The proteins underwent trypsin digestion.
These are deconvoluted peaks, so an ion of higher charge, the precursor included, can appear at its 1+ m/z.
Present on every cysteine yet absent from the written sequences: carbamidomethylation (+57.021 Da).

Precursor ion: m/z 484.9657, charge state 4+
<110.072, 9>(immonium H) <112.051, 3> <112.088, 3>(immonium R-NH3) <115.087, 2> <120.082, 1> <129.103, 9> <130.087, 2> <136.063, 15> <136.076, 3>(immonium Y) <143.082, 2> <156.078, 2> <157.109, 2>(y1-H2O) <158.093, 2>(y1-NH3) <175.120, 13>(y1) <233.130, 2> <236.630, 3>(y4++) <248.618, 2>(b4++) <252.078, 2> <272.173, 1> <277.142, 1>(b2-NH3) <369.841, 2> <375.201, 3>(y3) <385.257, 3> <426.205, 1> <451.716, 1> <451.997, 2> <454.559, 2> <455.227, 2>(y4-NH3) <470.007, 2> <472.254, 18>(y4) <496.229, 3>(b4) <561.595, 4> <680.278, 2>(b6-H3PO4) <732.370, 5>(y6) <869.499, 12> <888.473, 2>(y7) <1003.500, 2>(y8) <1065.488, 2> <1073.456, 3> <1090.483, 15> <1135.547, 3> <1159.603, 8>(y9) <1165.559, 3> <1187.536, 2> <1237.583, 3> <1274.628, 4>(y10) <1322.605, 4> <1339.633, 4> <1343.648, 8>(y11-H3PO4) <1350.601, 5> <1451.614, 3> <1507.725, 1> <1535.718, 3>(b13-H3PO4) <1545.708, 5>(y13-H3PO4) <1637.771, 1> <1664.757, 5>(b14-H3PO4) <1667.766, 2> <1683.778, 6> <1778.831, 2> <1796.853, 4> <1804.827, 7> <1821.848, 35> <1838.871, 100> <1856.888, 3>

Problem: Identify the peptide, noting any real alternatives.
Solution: {"HRSDS(ph)DRDRPYPAER": "98%"}

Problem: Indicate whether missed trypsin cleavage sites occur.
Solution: missed=2; after R2 and R7.

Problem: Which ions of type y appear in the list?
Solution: y1, y3, y4, y6, y7, y8, y9 and y10.

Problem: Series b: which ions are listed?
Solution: b4.